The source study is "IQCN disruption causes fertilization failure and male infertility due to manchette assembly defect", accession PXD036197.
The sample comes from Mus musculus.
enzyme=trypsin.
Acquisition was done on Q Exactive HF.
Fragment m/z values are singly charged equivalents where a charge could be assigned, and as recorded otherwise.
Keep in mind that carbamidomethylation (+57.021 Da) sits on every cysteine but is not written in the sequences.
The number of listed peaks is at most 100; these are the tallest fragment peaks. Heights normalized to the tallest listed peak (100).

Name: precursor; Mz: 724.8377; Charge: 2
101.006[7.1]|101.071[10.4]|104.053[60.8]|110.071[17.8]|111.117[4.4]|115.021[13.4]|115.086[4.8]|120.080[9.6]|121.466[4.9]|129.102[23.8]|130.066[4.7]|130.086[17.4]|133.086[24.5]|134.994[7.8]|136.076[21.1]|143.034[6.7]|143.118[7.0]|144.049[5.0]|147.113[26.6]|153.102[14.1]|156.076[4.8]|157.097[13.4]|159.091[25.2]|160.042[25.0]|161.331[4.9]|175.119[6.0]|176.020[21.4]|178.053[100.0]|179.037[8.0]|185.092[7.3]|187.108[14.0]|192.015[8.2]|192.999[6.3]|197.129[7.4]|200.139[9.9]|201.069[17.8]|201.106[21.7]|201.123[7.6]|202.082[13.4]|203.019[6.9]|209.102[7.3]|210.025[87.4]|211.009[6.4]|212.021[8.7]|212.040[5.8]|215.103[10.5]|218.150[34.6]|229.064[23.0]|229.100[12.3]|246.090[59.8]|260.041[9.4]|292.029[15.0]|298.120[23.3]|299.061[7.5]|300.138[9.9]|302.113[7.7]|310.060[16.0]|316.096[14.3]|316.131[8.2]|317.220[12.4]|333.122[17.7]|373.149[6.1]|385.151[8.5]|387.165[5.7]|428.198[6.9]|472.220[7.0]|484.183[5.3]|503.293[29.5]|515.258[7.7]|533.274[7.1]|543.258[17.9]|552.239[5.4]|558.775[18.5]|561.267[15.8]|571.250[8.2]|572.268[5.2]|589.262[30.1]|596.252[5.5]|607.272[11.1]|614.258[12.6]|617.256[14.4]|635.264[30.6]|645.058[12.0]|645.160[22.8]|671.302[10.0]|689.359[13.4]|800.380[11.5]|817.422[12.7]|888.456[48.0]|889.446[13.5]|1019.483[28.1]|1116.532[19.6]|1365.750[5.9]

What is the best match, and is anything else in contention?
  MNSPMAQADWVAK | near certain, 99%

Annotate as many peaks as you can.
[(104.053, "imm(M)"), (246.090, "b2"), (888.456, "y8"), (218.150, "y2"), (503.293, "y4"), (1019.483, "y9"), (147.113, "y1"), (159.091, "imm(W)"), (129.102, "y1-18"), (298.120, "SPM-18 internal"), (229.064, "b2-17"), (1116.532, "y10"), (558.775, "y10^2"), (333.122, "b3"), (130.086, "y1-17"), (316.096, "b3-17"), (689.359, "y6"), (817.422, "y7"), (614.258, "PMAQAD internal"), (317.220, "y3"), (800.380, "y7-17"), (101.071, "imm(Q)"), (200.139, "y2-18"), (300.138, "PMA internal"), (316.131, "SPM internal"), (201.123, "y2-17"), (472.220, "ADWV internal"), (428.198, "PMAQ internal"), (373.149, "ADW internal")]

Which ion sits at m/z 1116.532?
m/z 1116.532 is due to y10, that is, the last 10 residues (PMAQADWVAK), charge 1+.